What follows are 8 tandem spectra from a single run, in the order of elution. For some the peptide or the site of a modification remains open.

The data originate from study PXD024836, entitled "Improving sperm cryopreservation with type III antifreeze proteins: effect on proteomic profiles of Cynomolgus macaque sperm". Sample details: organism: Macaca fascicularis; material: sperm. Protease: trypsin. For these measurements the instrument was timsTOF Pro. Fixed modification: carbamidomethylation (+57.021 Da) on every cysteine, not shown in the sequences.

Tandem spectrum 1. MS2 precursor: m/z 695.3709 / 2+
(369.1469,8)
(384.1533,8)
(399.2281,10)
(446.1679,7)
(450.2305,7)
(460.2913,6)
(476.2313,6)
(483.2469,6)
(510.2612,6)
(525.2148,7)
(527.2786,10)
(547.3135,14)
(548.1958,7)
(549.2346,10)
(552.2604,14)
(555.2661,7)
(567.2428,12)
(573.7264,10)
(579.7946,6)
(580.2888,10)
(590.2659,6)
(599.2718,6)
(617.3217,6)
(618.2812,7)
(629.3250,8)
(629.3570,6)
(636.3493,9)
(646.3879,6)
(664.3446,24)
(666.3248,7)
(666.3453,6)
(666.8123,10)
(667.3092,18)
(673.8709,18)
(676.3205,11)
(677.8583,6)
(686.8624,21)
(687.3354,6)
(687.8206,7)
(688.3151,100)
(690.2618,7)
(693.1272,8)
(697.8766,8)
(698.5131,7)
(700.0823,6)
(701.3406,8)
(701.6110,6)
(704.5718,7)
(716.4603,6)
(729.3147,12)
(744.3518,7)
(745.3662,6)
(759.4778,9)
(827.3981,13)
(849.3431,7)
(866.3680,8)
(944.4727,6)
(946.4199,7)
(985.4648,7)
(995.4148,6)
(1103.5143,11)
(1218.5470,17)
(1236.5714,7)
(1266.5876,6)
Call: GKDCAVIVTQK[Carbamyl]K
Match confidence: 30%
Not ruled out: GKDCAVIVTQKK[Carbamyl], probability 10%
Positional isomers that this scan does not fully resolve.
Annotated peaks, taking the likeliest candidate: precursor-NH3^2+ at 686.8624 | y4 at 547.3135 | y6 at 759.4778 | b9 at 944.4727 | y5 at 646.3879 | y5-NH3 at 629.3570

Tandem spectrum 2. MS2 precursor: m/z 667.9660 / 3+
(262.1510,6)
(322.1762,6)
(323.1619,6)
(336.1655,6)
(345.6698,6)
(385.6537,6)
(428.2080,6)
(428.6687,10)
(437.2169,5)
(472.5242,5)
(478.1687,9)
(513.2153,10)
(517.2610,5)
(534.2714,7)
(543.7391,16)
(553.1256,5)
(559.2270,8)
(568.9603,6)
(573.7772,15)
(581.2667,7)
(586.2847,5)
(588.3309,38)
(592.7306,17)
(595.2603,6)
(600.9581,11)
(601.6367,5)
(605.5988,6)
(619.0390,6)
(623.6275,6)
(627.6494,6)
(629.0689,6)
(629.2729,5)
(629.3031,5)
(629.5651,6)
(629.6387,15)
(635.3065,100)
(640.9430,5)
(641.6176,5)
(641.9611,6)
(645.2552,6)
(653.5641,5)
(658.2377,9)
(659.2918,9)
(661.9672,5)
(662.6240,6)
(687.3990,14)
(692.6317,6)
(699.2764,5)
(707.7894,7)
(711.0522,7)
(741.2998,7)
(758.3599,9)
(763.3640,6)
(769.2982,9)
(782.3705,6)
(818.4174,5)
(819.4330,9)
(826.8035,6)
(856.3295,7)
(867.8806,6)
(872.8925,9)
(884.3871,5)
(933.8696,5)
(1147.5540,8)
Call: RGPS[Phospho]GPHSPACMVPAATTK
Match confidence: 85%
Annotated peaks: precursor-H3PO4^3+ at 635.3065 | y6 at 588.3309 | b11^2+ at 592.7306 | b11-H3PO4^2+ at 543.7391 | y11^2+ at 573.7772 | y7 at 687.3990 | b8^2+ at 428.6687 | b12^2+ at 658.2377 | b8-H3PO4 at 758.3599 | b7 at 769.2982 | b4 at 478.1687 | internal PACMV at 559.2270 | b8 at 856.3295 | b13^2+ at 707.7894 | b6-H3PO4 at 534.2714 | b9-H3PO4^2+ at 428.2080 | b7-H3PO4^2+ at 336.1655 | b13-NH3^2+ at 699.2764 | b5-H3PO4 at 437.2169 | precursor-H2O^3+ at 661.9672

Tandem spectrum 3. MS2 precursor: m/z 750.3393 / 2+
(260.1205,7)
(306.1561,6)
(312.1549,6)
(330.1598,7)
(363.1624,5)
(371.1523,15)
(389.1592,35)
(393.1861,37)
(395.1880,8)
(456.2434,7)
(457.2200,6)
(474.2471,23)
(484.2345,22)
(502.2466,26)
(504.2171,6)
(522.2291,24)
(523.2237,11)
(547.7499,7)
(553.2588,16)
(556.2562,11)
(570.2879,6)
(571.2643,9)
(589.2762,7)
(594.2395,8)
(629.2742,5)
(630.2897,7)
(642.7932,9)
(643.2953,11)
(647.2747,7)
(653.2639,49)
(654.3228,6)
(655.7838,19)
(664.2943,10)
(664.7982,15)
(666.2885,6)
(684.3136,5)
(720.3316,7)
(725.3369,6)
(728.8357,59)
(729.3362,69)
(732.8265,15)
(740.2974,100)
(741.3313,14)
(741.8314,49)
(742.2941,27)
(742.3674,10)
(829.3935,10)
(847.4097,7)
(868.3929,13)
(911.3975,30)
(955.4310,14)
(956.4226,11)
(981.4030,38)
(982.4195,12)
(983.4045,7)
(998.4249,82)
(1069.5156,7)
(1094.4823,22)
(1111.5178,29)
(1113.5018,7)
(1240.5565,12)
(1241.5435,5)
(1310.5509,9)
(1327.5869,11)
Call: TASELSK[Carbamyl]SMESMR
Match confidence: 90%
Annotated peaks: y6 at 740.2974 | y8 at 998.4249 | y5 at 653.2639 | precursor-NH3^2+ at 741.8314 | y8-NH3 at 981.4030 | y3 at 393.1861 | b4 at 389.1592 | y7 at 911.3975 | y9 at 1111.5178 | b5 at 502.2466 | y4 at 522.2291 | a5 at 474.2471 | y9-NH3 at 1094.4823 | b5-H2O at 484.2345 | y11-NH3^2+ at 655.7838 | b4-H2O at 371.1523 | y11^2+ isotope at 664.7982 | precursor-H2O^2+ at 741.3313 | y10 at 1240.5565 | y11 at 1327.5869 | y9^2+ at 556.2562 | b7-H2O at 742.3674 | y11^2+ at 664.2943 | b8-H2O at 829.3935 | b6-H2O at 571.2643 | y11-NH3 at 1310.5509 | b3 at 260.1205 | b6 at 589.2762 | b8 at 847.4097 | internal SEL at 330.1598 | y9-NH3^2+ at 547.7499 | y4-H2O at 504.2171 | y2 at 306.1561

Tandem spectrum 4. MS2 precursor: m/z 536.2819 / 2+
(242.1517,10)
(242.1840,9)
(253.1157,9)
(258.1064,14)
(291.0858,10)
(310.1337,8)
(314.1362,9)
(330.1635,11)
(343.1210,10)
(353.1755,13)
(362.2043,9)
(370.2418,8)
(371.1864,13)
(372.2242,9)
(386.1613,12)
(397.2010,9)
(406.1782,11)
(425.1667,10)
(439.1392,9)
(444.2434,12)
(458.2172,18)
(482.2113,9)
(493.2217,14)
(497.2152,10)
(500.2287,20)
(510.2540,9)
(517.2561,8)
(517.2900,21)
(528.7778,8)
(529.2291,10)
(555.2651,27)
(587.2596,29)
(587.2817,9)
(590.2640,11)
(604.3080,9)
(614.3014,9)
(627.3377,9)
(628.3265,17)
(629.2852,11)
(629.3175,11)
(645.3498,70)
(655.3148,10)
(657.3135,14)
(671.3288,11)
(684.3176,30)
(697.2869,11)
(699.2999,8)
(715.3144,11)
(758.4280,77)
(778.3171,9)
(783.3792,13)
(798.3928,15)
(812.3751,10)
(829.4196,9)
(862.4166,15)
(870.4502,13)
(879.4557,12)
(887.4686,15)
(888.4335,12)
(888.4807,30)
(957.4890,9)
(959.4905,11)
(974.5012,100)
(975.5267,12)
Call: PSELQEQLK
Match confidence: 99%
Annotated peaks: y8 at 974.5012 | y6 at 758.4280 | y5 at 645.3498 | b6 at 684.3176 | b5 at 555.2651 | y4 at 517.2900 | internal ELQE at 500.2287 | internal SELQ at 458.2172 | y5-NH3 at 628.3265 | y7 at 887.4686 | y7-NH3 at 870.4502 | internal ELQ-H2O at 353.1755 | internal ELQ at 371.1864 | y7^2+ at 444.2434 | internal QEQ at 386.1613 | internal SEL at 330.1635 | b7 at 812.3751 | b3 at 314.1362 | y2-H2O at 242.1840 | y5-H2O at 627.3377 | y8-NH3 at 957.4890 | y3-H2O at 370.2418

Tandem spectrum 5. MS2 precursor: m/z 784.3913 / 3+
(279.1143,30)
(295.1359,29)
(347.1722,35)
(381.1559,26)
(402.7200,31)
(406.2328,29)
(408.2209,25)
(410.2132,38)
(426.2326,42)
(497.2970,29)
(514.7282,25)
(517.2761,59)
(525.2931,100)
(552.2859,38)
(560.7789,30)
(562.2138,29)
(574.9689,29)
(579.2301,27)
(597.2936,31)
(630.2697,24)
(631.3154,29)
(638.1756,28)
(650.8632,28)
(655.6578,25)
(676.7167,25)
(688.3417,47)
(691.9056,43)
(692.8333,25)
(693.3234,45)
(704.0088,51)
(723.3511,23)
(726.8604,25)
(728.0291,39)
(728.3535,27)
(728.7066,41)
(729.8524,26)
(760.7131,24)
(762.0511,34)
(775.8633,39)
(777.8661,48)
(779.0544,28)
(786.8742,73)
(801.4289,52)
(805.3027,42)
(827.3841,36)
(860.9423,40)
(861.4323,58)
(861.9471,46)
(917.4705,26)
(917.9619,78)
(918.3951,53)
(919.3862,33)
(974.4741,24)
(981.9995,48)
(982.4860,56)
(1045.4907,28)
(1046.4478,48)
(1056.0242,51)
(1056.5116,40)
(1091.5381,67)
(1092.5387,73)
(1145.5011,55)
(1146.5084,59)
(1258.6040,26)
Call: AVAFQNPQTHVIEN[Deamidated]LHAAAYR
Match confidence: 80%
Annotated peaks: y16^2+ at 917.9619 | b5 at 517.2761 | y7 at 801.4289 | y17^2+ at 981.9995 | y6 at 688.3417 | y15^2+ at 860.9423 | b6 at 631.3154 | y9 at 1045.4907

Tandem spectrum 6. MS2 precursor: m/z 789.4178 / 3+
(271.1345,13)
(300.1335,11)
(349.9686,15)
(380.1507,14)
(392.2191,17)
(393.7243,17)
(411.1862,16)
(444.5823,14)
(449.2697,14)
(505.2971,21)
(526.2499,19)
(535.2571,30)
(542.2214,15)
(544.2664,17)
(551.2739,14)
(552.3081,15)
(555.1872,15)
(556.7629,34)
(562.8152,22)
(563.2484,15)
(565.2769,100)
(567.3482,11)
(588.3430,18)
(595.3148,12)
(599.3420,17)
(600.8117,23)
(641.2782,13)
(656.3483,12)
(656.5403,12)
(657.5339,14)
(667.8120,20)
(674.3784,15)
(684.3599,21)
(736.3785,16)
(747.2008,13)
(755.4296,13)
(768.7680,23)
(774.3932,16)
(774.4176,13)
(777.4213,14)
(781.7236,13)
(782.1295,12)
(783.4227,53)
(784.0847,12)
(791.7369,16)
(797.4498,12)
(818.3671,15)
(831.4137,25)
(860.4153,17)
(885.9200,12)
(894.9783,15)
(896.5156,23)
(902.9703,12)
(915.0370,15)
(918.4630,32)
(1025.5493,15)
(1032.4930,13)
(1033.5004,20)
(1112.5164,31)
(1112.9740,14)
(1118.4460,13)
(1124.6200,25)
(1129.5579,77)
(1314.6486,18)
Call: LVGQGASAVLLDLPNSGGEAQAK[Carbamyl]K
Match confidence: 35%
Annotated peaks: y11^2+ at 565.2769 | y11 at 1129.5579 | b9 at 783.4227 | y11-NH3^2+ at 556.7629 | y9 at 918.4630 | y11-NH3 at 1112.5164 | y8 at 831.4137 | b12 at 1124.6200 | b10 at 896.5156 | b8 at 684.3599 | y5 at 588.3430 | y7 at 774.4176 | y10 at 1032.4930 | b7-H2O at 595.3148

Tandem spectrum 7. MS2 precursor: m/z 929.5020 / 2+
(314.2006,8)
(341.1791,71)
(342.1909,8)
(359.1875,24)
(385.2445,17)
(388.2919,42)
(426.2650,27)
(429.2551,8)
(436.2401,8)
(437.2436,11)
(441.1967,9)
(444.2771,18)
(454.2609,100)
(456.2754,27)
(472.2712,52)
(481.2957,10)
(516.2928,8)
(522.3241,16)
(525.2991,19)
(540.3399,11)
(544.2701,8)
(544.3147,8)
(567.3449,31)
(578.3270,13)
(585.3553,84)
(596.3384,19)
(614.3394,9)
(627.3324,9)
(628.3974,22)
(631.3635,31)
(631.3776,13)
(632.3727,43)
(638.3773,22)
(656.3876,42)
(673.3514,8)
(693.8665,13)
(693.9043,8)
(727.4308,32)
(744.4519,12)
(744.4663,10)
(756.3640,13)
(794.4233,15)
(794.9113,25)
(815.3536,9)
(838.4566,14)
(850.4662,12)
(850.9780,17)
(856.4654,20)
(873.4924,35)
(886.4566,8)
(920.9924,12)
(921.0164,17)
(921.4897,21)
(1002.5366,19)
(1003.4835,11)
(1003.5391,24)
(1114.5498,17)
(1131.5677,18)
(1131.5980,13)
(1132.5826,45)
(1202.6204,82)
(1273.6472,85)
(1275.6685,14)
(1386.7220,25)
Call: SAISLLAAEEEINQ[Deamidated]LKK
Match confidence: 70%
Not ruled out: SAISLLAAEEEIN[Deamidated]QLKK, probability 25%
Positional isomers that this scan does not fully resolve.
Annotated peaks, taking the likeliest candidate: b5-H2O at 454.2609 | y11 at 1273.6472 | b6 at 585.3553 | y10 at 1202.6204 | b4-H2O at 341.1791 | b5 at 472.2712 | y3 at 388.2919 | b7 at 656.3876 | y7 at 873.4924 | b8 at 727.4308 | b6-H2O at 567.3449 | y12 at 1386.7220 | b4 at 359.1875 | y8 isotope at 1003.5391 | b7-H2O at 638.3773 | a7 at 628.3974 | precursor-NH3^2+ isotope at 921.4897 | b9 at 856.4654 | y8 at 1002.5366 | a5 at 444.2771 | b11 at 1114.5498 | b9-H2O at 838.4566 | y9 at 1131.5980 | y12^2+ at 693.8665 | y5 at 631.3776 | precursor-NH3^2+ at 920.9924 | y15^2+ at 850.4662 | y6 at 744.4663 | y5-NH3 at 614.3394

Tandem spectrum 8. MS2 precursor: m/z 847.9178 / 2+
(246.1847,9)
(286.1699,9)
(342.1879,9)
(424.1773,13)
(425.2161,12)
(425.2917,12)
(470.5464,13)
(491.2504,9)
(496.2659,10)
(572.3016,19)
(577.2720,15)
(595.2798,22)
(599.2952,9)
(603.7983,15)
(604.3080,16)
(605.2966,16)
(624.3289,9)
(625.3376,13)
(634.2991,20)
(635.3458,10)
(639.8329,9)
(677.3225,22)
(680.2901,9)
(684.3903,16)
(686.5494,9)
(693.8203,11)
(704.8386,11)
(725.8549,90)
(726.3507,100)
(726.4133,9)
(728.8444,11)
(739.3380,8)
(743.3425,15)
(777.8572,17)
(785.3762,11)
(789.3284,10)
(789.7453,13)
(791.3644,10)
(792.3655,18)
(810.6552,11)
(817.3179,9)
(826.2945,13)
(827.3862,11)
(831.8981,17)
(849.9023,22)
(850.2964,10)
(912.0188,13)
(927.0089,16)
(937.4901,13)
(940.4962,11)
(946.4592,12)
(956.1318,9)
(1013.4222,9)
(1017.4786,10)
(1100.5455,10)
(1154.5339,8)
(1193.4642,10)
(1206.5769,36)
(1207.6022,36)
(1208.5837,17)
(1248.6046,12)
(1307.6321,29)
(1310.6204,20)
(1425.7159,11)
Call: LMPFPVNYVGECIR
Match confidence: 70%
Annotated peaks: y12^2+ isotope at 726.3507 | y12^2+ at 725.8549 | y10 at 1206.5769 | y10-NH3^2+ at 595.2798 | y11^2+ at 677.3225 | y5 at 634.2991 | y4 at 577.2720 | y10^2+ at 603.7983 | b10-H2O at 1100.5455 | y13^2+ at 791.3644 | b3 at 342.1879